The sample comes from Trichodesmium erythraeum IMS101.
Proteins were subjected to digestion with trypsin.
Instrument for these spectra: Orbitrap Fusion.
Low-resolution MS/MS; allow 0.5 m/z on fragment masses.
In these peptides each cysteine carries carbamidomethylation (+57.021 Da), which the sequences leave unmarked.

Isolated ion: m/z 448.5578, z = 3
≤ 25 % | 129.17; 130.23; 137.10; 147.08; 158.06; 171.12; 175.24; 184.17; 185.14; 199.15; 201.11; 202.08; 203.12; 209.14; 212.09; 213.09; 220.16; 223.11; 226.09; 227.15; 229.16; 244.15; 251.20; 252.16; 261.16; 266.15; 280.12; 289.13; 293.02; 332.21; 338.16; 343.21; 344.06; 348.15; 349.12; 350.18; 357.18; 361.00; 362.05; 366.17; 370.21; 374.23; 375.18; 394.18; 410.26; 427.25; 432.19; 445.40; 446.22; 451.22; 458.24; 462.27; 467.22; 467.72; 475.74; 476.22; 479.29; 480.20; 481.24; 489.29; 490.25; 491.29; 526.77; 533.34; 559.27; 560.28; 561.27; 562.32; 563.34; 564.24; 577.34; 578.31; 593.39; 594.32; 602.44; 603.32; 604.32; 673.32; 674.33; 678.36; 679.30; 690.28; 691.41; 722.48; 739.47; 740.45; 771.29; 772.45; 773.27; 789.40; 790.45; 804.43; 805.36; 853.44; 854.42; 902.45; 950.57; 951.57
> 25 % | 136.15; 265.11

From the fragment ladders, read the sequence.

The precursor at m/z 448.5578, charge 3+, has a neutral mass of 1342.652 Da.

y-ion ladder, read starting at the C-terminus, from H2O plus a proton (19.018):
y1 147.08: +128.06 = K/Q
y2 261.16: +114.08 = N
y3 374.23: +113.07 = L/I
y4 489.29: +115.06 = D
y5 602.44: +113.15 = L/I
y6 739.47: +137.03 = H
y7 853.44: +113.97 = N
y8 950.57: +97.13 = P
Mass difference, last y ion to MH+: 393.09 = a gap (residues unknown)

Starting from a proton (1.007), the b series reads from the N-terminus:
b2 293.02: +292.01 = a mass that would fit E + Y
b3 394.18: +101.16 = T

Result: {292.01}TPNHLDLN(K/Q), incomplete where a mass is shown. Any L could be I.

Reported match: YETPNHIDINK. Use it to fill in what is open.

YE weighs 292.106, for the gap of 292.01.
Whole peptide: calculated 1342.652 Da, measured 1342.652.

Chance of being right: 99%
Labelled peaks:
mz,ion
129.17,y1-H2O
136.15,Imm-Y
147.08,y1
261.16,y2
265.11,a2
293.02,b2
366.17,a3
374.23,y3
394.18,b3
489.29,y4
490.25,y4 iso1
602.44,y5
603.32,y5 iso1
739.47,y6
853.44,y7
854.42,y7 iso1
950.57,y8
951.57,y8 iso1